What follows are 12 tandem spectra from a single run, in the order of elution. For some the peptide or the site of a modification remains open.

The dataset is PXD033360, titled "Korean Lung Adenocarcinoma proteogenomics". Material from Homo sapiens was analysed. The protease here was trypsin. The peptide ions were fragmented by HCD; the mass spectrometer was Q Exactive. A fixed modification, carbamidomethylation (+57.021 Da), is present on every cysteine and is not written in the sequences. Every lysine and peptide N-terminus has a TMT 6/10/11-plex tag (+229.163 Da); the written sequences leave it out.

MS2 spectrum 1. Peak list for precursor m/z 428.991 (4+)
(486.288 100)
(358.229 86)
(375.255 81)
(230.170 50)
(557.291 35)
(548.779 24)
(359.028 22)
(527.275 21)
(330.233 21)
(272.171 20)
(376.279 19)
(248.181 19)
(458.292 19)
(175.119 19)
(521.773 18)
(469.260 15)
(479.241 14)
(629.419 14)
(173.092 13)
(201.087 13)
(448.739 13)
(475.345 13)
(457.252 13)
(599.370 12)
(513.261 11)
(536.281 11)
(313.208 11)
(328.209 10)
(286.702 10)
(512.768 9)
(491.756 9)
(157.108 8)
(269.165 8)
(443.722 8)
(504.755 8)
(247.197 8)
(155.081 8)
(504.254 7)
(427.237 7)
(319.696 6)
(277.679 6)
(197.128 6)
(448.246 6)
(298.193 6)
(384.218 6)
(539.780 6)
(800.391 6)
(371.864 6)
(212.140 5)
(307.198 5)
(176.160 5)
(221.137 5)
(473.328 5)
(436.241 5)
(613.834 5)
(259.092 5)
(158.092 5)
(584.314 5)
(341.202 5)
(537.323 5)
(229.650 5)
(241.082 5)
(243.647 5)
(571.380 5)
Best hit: QQLAEEEARRPR isolated at M+1 - confident
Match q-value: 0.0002
Peak assignments: 157.11 y1-H2O | 158.09 y1-NH3 | 173.09 internal AE-CO | 175.12 y1 | 201.09 internal AE | 230.17 intact tag | 241.08 internal EE-H2O | 259.09 internal EE | 272.17 y2 | 313.21 internal RR | 319.70 y5-NH3++ | 328.21 y5++ | 330.23 a1 | 358.23 b1 | 371.86 y9+++ | 384.22 y6-NH3++ | 448.25 y7-H2O++ | 448.74 y7-NH3++ | 457.25 y7++ | 458.29 a2 | 469.26 b2-NH3 | 486.29 b2 | 512.77 y8-H2O++ | 513.26 y8-NH3++ | 521.77 y8++ | 548.78 y9-NH3++ | 557.29 y9++ | 571.38 a3 | 599.37 b3 | 613.83 y10++

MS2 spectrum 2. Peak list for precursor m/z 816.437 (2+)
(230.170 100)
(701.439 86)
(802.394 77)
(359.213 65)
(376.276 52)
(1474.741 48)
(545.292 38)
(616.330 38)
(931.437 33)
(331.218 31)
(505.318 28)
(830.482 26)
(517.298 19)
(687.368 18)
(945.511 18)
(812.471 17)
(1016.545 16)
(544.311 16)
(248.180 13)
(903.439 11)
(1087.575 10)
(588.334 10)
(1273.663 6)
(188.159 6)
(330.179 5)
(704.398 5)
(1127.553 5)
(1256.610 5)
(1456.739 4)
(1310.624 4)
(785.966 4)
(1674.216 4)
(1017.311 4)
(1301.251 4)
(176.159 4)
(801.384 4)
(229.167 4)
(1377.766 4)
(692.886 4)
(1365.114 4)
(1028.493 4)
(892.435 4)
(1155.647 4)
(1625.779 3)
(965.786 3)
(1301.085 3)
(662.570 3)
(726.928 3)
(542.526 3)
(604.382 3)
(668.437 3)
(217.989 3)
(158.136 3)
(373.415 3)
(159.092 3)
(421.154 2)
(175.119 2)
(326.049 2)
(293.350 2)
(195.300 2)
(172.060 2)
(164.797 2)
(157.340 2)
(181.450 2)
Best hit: EWAADEPVEK - confident
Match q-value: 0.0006 | Cleavage: one end was not made by the enzyme
Peak assignments: 159.09 imm W | 230.17 intact tag | 331.22 a1 | 359.21 b1 | 376.28 y1 | 505.32 y2 | 517.30 a2 | 545.29 b2 | 588.33 a3 | 604.38 y3 | 616.33 b3 | 687.37 b4 | 701.44 y4 | 802.39 b5 | 812.47 y5-H2O | 830.48 y5 | 903.44 a6 | 931.44 b6 | 945.51 y6 | 1016.55 y7 | 1028.49 b7 | 1087.58 y8 | 1127.55 b8 | 1256.61 b9 | 1273.66 y9

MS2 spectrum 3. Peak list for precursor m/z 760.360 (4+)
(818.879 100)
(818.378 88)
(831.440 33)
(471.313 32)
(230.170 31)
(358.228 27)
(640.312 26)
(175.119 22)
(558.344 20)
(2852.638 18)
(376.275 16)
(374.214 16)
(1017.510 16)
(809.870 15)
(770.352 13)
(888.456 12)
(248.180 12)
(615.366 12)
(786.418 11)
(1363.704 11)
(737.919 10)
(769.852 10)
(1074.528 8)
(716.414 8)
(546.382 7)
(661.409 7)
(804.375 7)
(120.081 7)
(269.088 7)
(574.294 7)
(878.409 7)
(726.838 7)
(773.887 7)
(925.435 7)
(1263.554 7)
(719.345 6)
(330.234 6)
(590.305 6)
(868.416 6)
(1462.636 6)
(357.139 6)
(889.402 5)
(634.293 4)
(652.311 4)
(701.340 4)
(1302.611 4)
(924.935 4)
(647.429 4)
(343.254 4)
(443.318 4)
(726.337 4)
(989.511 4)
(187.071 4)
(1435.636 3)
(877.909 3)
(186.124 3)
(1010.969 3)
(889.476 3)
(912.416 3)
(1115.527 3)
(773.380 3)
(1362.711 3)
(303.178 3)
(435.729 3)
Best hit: QISGTDGEGNNVPSGDFSREWAEAQR isolated at M+2 - fairly confident
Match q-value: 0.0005
Peak assignments: 120.08 imm F | 175.12 y1 | 187.07 internal GE | 230.17 intact tag | 303.18 y2 | 330.23 a1 | 357.14 internal PSGD | 358.23 b1 | 374.21 y3 | 443.32 a2 | 471.31 b2 | 558.34 b3 | 574.29 y5 | 615.37 b4 | 640.31 y10++ | 716.41 b5 | 726.34 y12++ | 726.84 y12++ iso1 | 769.85 y13++ | 770.35 y13++ iso1 | 809.87 y14-NH3++ | 818.38 y14++ | 818.88 y14++ iso1 | 831.44 b6 | 888.46 b7 | 924.94 y16++ | 925.44 y16++ iso1 | 989.51 a8 | 1017.51 b8 | 1074.53 b9 | 1115.53 y9-NH3 | 1302.61 b11

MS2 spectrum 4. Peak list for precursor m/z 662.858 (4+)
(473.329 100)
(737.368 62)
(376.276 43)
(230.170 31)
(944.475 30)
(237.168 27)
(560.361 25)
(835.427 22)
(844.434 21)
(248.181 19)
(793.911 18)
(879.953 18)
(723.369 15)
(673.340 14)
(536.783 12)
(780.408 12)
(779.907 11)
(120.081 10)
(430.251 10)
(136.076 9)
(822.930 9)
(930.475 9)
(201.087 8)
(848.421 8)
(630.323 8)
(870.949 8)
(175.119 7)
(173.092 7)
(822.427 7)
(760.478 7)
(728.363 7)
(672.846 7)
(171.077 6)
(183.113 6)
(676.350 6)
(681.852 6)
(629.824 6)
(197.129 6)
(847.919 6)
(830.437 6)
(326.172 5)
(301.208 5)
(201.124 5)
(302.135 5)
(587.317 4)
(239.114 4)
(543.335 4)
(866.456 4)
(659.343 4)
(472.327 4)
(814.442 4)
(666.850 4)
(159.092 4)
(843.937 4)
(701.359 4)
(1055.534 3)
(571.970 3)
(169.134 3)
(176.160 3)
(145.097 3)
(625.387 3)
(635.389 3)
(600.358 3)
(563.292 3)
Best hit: AELGNSRDWSQITAEVTSPK isolated at M+1 - confident
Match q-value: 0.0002
Peak assignments: 145.10 internal TA-CO | 159.09 imm W | 173.09 internal TA | 183.11 internal VT-H2O | 201.09 internal AE | 201.12 internal VT | 230.17 intact tag | 237.17 y2++ | 301.21 b1 | 302.14 internal TAE | 376.28 y1 | 430.25 b2 | 473.33 y2 | 536.78 b8++ | 543.34 b3 | 560.36 y3 | 600.36 b4 | 629.82 b9++ | 630.32 b9++ iso1 | 673.34 b10++ | 728.36 b11-H2O++ | 737.37 b11++ | 760.48 y5 | 793.91 b12++ | 835.43 b13-H2O++ | 844.43 b13++ | 870.95 b14-H2O++ | 879.95 b14++ | 944.48 b15++ | 1055.53 b8-NH3

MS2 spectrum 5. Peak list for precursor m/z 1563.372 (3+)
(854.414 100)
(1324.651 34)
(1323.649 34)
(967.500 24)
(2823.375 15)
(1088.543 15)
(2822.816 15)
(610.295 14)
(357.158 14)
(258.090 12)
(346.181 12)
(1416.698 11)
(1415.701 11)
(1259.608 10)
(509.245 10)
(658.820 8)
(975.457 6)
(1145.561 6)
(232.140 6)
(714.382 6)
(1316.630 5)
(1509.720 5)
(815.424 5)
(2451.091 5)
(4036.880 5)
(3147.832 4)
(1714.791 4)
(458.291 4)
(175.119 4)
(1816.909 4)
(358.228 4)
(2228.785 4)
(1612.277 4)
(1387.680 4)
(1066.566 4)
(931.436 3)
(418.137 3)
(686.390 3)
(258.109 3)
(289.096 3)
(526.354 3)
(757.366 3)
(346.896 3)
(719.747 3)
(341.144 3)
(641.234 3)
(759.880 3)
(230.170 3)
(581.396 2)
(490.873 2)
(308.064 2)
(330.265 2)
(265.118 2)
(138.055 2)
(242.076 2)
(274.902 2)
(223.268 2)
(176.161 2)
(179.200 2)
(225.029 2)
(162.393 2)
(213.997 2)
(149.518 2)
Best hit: QM(ox)LCTCLGNGVSCQETAVTQTYGGNSNGEPCVLPFTYNGR isolated at M+2 - tentative; QM(ox)LCTCLGNGVSCQETAVTQTYGGNSN(deam)GEPCVLPFTYNGR isolated at M+1 - doubtful; QM(ox)LCTCLGN(deam)GVSCQETAVTQTYGGNSNGEPCVLPFTYNGR isolated at M+1 - doubtful
The 1 Da shift has two readings: isotope or deamidation.
Peak assignments (first sequence): 175.12 y1 | 230.17 intact tag | 232.14 y2 | 258.09 internal PC | 258.11 internal QE | 265.12 internal TY | 289.10 internal CQ | 346.18 y3 | 357.16 internal PCV | 358.23 b1 | 418.14 internal CQE | 509.25 y4 | 610.30 y5 | 714.38 b4-CH4SO | 757.37 y6 | 815.42 b5-CH4SO | 854.41 y7 | 967.50 y8 | 975.46 b6-CH4SO | 1066.57 y9 | 1088.54 b7-CH4SO | 1145.56 b8-CH4SO | 1259.61 b9-CH4SO | 1316.63 b10-CH4SO | 1323.65 y11 | 1324.65 y11 iso1 | 1415.70 b11-CH4SO | 1416.70 b11-CH4SO iso1 | 1509.72 y13

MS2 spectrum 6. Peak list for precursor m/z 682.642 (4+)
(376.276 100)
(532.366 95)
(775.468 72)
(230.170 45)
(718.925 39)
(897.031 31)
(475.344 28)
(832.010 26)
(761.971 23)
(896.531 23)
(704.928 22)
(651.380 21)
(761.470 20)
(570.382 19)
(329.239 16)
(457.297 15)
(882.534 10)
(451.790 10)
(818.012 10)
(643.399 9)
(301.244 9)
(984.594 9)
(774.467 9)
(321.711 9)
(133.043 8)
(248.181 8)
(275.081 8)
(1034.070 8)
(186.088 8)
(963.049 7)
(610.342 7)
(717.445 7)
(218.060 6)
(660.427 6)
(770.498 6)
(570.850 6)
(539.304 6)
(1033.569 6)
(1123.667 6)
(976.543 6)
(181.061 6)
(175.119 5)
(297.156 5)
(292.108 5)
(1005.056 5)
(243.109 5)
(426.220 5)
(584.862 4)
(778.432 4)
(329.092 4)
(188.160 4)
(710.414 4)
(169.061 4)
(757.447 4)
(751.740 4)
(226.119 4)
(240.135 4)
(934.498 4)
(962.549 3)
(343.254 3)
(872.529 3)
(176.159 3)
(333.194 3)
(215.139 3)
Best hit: VQLLSVDRPQALIECGGQGVK isolated at M+2 - confident
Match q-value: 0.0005
Peak assignments: 133.04 imm C(cam) | 186.09 internal GQ | 218.06 internal CG | 226.12 internal PQ | 230.17 intact tag | 243.11 internal GGQ | 275.08 internal CGG | 297.16 internal PQA | 301.24 a1 | 329.24 b1 | 376.28 y1 | 457.30 b2 | 475.34 y2 | 532.37 y3 | 570.38 b3 | 570.85 b8++ | 643.40 y4-NH3 | 660.43 y4 | 710.41 b11-NH3++ | 717.45 y5 | 718.93 b11++ | 757.45 y6-NH3 | 770.50 b5 | 774.47 y6 | 775.47 b12++ | 832.01 b13++ | 896.53 b14++ | 897.03 b14++ iso1 | 934.50 y7 | 976.54 b15++ | 984.59 b7 | 1005.06 b16++ | 1033.57 b17++ | 1034.07 b17++ iso1 | 1123.67 b8-NH3

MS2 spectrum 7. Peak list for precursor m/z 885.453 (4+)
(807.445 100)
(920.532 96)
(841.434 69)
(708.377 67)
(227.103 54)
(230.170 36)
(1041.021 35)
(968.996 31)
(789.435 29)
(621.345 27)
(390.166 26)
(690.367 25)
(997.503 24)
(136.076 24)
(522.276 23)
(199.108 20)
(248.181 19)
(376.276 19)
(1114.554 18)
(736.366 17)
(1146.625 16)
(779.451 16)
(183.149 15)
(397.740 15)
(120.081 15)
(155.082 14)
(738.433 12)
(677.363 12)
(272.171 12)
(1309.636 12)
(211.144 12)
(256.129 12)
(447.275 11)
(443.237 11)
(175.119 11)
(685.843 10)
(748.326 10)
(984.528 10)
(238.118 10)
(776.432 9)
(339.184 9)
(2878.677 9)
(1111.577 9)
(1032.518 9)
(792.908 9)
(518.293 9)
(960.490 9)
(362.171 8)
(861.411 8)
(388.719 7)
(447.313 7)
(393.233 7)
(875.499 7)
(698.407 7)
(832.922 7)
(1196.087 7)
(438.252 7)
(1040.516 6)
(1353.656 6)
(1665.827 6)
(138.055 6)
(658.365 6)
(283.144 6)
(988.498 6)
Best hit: YEVSVIPEYFSGPGTPLTGNAATEEVRGNPR isolated at M+2 - confident
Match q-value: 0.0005
Peak assignments: 120.08 imm F | 136.08 imm Y | 155.08 internal GP | 175.12 y1 | 183.15 internal IP-CO | 199.11 internal TP | 211.14 internal IP | 227.10 internal PE | 230.17 intact tag | 238.12 internal PGT-H2O | 256.13 internal PGT | 272.17 y2 | 390.17 internal PEY | 393.23 b1 | 443.24 y4 | 522.28 b2 | 621.35 b3 | 685.84 y13++ | 690.37 b4-H2O | 698.41 y6 | 708.38 b4 | 736.37 y14++ | 779.45 a5 | 789.44 b5-H2O | 792.91 y15++ | 807.45 b5 | 832.92 y16-NH3++ | 841.43 y16++ | 920.53 b6 | 960.49 y19-NH3++ | 969.00 y19++ | 988.50 y20-H2O++ | 997.50 y20++ | 1032.52 y21-NH3++ | 1040.52 y9-NH3 | 1041.02 y21++ | 1114.55 y22++ | 1146.63 b8 | 1196.09 y23++ | 1353.66 y13-NH3

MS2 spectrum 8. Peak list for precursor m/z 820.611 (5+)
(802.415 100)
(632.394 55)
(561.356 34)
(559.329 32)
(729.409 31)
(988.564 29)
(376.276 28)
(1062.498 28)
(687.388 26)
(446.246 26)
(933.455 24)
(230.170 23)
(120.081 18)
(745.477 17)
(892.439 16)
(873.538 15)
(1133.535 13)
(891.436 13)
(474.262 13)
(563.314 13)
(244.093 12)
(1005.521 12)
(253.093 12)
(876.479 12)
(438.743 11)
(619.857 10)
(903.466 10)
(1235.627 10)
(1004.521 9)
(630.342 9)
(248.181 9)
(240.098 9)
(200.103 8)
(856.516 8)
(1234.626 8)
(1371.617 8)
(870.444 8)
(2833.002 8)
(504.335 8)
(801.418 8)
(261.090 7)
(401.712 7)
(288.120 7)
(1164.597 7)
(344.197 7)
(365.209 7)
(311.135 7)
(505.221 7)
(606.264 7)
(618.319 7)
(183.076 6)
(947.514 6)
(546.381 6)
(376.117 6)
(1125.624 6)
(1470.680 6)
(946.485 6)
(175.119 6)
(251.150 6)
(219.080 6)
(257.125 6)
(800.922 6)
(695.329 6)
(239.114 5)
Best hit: SELQDMEAQQVNEAESAREQLQDLHDQIAGQK isolated at M+2 - fairly confident
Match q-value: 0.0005
Peak assignments: 200.10 internal AQ | 230.17 intact tag | 244.09 internal QD | 251.15 internal LH | 253.09 internal HD | 257.13 internal QQ | 261.09 internal ME | 288.12 internal AES | 376.12 internal DME | 376.28 y1 | 446.25 b2 | 504.34 y2 | 559.33 b3 | 561.36 y3 | 563.31 y8++ | 619.86 y9++ | 632.39 y4 | 687.39 b4 | 745.48 y5 | 802.42 b5 | 856.52 y6-NH3 | 870.44 y21+++ | 873.54 y6 | 903.47 y22+++ | 933.46 b6 | 988.56 y7 | 1062.50 b7 | 1125.62 y8 | 1133.54 b8

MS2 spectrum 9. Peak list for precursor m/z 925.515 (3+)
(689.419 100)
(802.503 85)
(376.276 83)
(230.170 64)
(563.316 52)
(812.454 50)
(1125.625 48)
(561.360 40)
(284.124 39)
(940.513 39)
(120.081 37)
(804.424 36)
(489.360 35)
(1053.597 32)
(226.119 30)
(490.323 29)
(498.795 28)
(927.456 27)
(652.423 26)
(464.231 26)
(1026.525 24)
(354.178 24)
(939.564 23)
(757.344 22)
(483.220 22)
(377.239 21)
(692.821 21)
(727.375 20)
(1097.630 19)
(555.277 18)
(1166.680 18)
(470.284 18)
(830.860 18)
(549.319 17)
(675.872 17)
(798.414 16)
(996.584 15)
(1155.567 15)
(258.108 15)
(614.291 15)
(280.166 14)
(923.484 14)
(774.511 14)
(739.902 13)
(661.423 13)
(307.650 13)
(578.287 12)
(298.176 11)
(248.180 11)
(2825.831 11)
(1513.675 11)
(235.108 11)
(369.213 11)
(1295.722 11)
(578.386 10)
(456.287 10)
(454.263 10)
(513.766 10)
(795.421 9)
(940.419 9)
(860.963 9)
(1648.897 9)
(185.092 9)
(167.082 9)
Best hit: FLAQLHGEPQQELLQCYLK isolated at M+1 - fairly confident
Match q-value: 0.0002
Peak assignments: 120.08 imm F | 226.12 internal PQ | 230.17 intact tag | 258.11 internal QE | 284.12 internal GEP | 354.18 internal PQQ | 376.28 y1 | 377.24 b1 | 470.28 b6++ | 483.22 internal EPQQ | 489.36 y2 | 490.32 b2 | 498.80 b7++ | 561.36 b3 | 563.32 b8++ | 652.42 y3 | 661.42 a4 | 675.87 b10++ | 689.42 b4 | 739.90 b11++ | 774.51 a5 | 795.42 y4-NH3 | 802.50 b5 | 804.42 b12++ | 812.45 y4 | 860.96 b13++ | 923.48 y5-NH3 | 939.56 b6 | 940.51 y5 | 996.58 b7 | 1053.60 y6 | 1097.63 a8 | 1125.63 b8 | 1166.68 y7 | 1295.72 y8 | 1648.90 y11

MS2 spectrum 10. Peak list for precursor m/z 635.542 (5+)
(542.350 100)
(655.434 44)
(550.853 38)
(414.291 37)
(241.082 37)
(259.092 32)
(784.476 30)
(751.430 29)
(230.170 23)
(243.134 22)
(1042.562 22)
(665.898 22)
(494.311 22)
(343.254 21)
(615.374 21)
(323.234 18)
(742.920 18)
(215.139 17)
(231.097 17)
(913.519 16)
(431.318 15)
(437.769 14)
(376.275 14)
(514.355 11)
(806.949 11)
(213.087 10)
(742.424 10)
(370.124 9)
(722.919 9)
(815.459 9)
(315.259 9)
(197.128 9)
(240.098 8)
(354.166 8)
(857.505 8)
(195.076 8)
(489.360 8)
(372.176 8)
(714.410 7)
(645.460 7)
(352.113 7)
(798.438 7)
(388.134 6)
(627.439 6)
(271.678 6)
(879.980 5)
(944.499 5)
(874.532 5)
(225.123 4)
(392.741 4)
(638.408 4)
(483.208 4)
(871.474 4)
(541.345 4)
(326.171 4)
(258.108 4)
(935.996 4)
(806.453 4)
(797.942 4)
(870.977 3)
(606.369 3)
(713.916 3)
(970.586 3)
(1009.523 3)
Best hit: IAQLEEELEEEQGNTELINDRLK isolated at M+2 - confident
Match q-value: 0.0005
Peak assignments: 213.09 internal TE-H2O | 215.14 internal LE-CO | 225.12 internal LE-H2O | 230.17 intact tag | 231.10 internal TE | 240.10 internal EQ-H2O | 241.08 internal EE-H2O | 243.13 internal LE | 258.11 internal EQ | 259.09 internal EE | 315.26 a1 | 323.23 y3++ | 343.25 b1 | 354.17 internal LEE-H2O | 370.12 internal EEE-H2O | 372.18 internal LEE | 376.28 y1 | 388.13 internal EEE | 414.29 b2 | 437.77 y5++ | 489.36 y2 | 494.31 y6++ | 514.36 a3 | 542.35 b3 | 550.85 y7++ | 606.37 y8-H2O++ | 615.37 y8++ | 627.44 a4 | 638.41 b4-NH3 | 645.46 y3 | 655.43 b4 | 665.90 y9++ | 713.92 y10-H2O++ | 714.41 y10-NH3++ | 722.92 y10++ | 742.42 y11-H2O++ | 742.92 y11-NH3++ | 751.43 y11++ | 784.48 b5 | 806.45 y12-H2O++ | 806.95 y12-NH3++ | 815.46 y12++ | 857.51 y5-NH3 | 870.98 y13-H2O++ | 871.47 y13-NH3++ | 874.53 y5 | 879.98 y13++ | 913.52 b6 | 936.00 y14-NH3++ | 944.50 y14++ | 970.59 y6-NH3 | 1042.56 b7

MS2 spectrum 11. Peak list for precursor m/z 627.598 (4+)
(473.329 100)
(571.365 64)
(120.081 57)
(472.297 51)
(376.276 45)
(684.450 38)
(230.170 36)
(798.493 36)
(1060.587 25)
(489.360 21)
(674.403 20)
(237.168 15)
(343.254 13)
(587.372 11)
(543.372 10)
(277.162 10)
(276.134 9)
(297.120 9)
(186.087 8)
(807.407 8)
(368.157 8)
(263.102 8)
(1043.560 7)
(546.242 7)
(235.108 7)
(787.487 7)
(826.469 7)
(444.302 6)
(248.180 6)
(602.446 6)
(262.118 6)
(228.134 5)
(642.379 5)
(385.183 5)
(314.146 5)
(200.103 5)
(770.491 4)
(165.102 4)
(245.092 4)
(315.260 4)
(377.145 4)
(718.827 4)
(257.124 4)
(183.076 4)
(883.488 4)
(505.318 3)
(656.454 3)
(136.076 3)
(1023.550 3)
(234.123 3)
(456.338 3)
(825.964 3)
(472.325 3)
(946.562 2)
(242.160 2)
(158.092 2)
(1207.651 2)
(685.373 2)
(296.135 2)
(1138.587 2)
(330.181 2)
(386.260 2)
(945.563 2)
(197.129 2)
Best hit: LEVLNFDFQANAQLSNPK isolated at M+1 - fairly confident
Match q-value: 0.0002
Peak assignments: 120.08 imm F | 158.09 internal AN-CO | 186.09 internal AN | 200.10 internal QA | 228.13 internal LN | 230.17 intact tag | 234.12 internal NF-CO | 235.11 internal FD-CO | 237.17 y2++ | 257.12 internal ANA | 262.12 internal NF | 263.10 internal FD | 276.13 internal FQ | 314.15 internal QAN | 315.26 a1 | 343.25 b1 | 376.28 y1 | 377.15 internal NFD | 385.18 internal QANA | 444.30 a2 | 472.30 b2 | 473.33 y2 | 543.37 a3 | 571.37 b3 | 587.37 y3 | 656.45 a4 | 674.40 y4 | 684.45 b4 | 787.49 y5 | 798.49 b5 | 945.56 b6 | 946.56 b6 iso1 | 1043.56 b7-NH3 | 1060.59 b7 | 1207.65 b8

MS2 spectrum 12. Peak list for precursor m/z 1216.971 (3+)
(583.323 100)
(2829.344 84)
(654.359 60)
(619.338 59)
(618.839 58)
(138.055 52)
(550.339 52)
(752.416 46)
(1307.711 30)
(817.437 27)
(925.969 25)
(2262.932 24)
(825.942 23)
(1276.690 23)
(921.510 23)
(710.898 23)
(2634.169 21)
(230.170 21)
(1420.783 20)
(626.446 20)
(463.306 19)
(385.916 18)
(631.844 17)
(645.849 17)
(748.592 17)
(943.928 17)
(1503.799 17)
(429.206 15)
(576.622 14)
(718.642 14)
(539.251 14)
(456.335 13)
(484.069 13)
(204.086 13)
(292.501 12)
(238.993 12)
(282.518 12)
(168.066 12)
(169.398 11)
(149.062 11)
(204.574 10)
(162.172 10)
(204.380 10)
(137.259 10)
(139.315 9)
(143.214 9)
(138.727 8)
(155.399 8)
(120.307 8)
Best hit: LLGIHCQNAALTEMCLVAFGNLAELESSK isolated at M+1 - fairly confident
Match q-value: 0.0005
Peak assignments: 230.17 intact tag | 456.34 b2 | 463.31 y2 | 550.34 y3 | 583.32 b8++ | 618.84 b9++ | 619.34 b9++ iso1 | 626.45 b4 | 645.85 b10-NH3++ | 654.36 b10++ | 710.90 b11++ | 752.42 b12-H2O++ | 817.44 b13-NH3++ | 825.94 b13++ | 921.51 y6 | 1276.69 y10 | 1307.71 b10 | 1420.78 b11